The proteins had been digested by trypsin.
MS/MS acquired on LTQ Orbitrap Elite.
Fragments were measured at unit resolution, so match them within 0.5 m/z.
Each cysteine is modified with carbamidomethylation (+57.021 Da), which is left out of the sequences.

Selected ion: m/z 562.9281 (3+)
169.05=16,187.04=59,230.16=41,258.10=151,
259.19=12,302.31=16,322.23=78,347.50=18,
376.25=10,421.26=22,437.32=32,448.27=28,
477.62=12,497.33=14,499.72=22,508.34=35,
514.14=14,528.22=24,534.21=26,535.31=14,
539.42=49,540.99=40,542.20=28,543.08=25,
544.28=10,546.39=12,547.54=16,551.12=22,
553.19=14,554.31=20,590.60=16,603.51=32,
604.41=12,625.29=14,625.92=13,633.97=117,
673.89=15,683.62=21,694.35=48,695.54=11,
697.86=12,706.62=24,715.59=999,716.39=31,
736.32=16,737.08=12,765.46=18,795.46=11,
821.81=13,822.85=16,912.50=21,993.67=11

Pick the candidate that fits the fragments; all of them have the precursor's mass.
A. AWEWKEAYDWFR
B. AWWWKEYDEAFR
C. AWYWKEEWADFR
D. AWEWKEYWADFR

Best fit: C

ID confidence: very high
Ion assignments: {"a(2)": 230.16, "b(2)": 258.10, "y(2)": 322.23, "b(3)": 421.26, "y(3)": 437.32, "y(4)": 508.34, "y(8) 2+": 540.99, "y(9) 2+": 633.97, "b(10) 2+": 683.62, "y(5)": 694.35, "y(5) M+1": 695.54, "y(10) 2+": 715.59}